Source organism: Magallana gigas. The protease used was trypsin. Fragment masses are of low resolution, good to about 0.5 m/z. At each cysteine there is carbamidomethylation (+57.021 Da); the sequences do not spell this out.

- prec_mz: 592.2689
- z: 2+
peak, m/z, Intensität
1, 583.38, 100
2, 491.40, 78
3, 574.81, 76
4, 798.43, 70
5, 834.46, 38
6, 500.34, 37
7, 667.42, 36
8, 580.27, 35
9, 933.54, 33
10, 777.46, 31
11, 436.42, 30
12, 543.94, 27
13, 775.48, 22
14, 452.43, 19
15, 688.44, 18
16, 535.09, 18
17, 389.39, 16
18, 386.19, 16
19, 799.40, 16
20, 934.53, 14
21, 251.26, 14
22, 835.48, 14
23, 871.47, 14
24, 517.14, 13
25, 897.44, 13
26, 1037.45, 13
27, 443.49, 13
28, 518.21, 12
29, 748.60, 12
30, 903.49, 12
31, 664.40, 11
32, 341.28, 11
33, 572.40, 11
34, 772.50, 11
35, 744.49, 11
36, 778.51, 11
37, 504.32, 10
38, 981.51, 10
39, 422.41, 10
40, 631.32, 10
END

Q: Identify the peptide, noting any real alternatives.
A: GNDVMYDLEK - 99%

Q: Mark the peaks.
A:
386.19 → b4
389.39 → y3
504.32 → y4
517.14 → b5
583.38 → parent-18^2
667.42 → y5
798.43 → y6
799.40 → y6 13C
897.44 → y7
1037.45 → b9

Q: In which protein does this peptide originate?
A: Serine hydroxymethyltransferase (CGI_10008707, K1QCY0), residues 289 to 298 (shared; other genes: 1).